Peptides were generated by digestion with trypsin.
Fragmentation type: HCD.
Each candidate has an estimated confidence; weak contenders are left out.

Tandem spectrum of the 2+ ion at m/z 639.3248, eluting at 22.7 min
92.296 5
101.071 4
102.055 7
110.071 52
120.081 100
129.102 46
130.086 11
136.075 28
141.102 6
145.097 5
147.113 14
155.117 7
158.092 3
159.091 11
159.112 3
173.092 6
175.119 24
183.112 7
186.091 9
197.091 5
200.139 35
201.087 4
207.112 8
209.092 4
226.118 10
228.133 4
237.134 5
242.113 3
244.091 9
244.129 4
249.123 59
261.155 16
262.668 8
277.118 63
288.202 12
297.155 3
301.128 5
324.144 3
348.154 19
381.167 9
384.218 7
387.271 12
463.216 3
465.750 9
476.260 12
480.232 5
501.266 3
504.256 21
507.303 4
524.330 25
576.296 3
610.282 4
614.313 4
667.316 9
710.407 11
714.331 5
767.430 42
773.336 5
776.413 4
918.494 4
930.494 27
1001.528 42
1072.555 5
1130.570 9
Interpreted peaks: 175.12 is y1, 288.20 is y2, 387.27 is y3, 524.33 is y4, 710.41 is y5, 767.43 is y6, 384.22 is y6^2, 930.49 is y7, 465.75 is y7^2, 1001.53 is y8, 501.27 is y8^2, 1130.57 is y9, 277.12 is b2, 348.15 is b3, 158.09 is y1-NH3, 507.30 is y4-NH3, 249.12 is a2, 173.09 is int EA-CO, 201.09 is int EA, 237.13 is int HV, 324.14 is int WH, 381.17 is int GWH, 480.23 is int GWHV, 102.06 is imm(E), 110.07 is imm(H), 120.08 is imm(F), 136.08 is imm(Y), 159.09 is imm(W)
First choice: FEAYGWHVIR
Match probability: 99%
Precursor error: -0.2 ppm | Bonds covered: 9 of 9 | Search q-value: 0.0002 | Precursor neutral mass: 1276.635 Da